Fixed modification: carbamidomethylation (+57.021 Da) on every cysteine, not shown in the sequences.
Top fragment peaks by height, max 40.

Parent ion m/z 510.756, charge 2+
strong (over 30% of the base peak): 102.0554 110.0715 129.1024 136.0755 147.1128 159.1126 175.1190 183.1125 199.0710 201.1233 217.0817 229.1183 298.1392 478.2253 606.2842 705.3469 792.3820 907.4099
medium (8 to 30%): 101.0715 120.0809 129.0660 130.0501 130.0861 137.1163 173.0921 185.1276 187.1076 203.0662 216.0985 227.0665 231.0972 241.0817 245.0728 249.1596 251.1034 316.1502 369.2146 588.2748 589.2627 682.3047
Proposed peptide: LN[Deamidated]SVQSSER (prob. 99%)
Modified residues: deamidation on N2; Elemental formula: C40H69N13O18; Monoisotopic mass: 1019.4884 Da; Matched intensity: 62%; Protein: Fatty acid synthase (FASN, P49327); Residues: 2234-2242; Species: Homo sapiens; Measured neutral mass: 1019.497 Da; Residues whose order the peaks leave open: S6-E8
Peak annotations:
101.0715: imm Q
102.0554: imm E
159.1126: int SV-CO
175.1190: y1
187.1076: int SV
199.0710: int SE-H2O
201.1233: a2
203.0662: int N[Deamidated]S
216.0985: int QS
217.0817: int SE
229.1183: b2
298.1392: b3-H2O
316.1502: b3
478.2253: y4
588.2748: y5-H2O
589.2627: y5-NH3
606.2842: y5
705.3469: y6
792.3820: y7
907.4099: y8

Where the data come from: Material from Homo sapiens was analysed. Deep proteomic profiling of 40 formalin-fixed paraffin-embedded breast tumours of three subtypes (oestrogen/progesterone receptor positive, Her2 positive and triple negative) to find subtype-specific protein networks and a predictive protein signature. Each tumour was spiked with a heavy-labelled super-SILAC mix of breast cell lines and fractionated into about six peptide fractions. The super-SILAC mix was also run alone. Sample conditions: material: breast tumour tissue (FFPE) spiked with super-SILAC mix. Protease used: trypsin. Fragmentation technique: HCD.